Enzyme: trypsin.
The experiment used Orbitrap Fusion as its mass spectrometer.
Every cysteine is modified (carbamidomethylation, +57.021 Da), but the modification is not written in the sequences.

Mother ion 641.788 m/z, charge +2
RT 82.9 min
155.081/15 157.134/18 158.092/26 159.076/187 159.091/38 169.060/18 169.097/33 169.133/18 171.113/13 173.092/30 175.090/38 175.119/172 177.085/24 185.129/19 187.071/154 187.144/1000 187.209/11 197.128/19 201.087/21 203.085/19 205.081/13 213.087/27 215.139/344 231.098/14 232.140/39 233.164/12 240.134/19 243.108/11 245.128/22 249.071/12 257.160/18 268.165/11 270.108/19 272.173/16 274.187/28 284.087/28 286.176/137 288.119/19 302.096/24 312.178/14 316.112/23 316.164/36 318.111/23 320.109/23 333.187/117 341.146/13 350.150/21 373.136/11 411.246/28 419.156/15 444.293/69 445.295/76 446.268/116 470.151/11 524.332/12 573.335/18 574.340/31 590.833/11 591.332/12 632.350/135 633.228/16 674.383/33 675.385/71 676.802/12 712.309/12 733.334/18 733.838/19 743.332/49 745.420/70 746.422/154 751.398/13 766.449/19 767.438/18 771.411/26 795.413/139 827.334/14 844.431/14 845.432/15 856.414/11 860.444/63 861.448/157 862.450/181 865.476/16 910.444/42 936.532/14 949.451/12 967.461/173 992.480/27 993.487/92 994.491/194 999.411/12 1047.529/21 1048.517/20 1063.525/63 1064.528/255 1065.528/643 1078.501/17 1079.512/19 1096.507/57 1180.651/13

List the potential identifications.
{"DAEGDYWITGR": "firm"}

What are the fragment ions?
159.08 [a2+]; 967.46 [y8+]; 175.12 [y1+]; 187.07 [b2+]; 795.41 [y6+]; 632.35 [y5+]; 333.19 [y3+]; 446.27 [y4+]; 1096.51 [y9+]; 910.44 [y7+]; 232.14 [y2+]; 159.09 [imm W]; 316.16 [y3-NH3+]; 284.09 [internal EGD-H2O]; 158.09 [y1-NH3+]; 302.10 [internal EGD]; 316.11 [b3+]; 1079.51 [y9-H2O+ iso1]; 288.12 [a3+]; 169.06 [b2-H2O+]; 1078.50 [y9-H2O+]; 949.45 [y8-H2O+]; 373.14 [b4+]; 470.15 [b5-H2O+]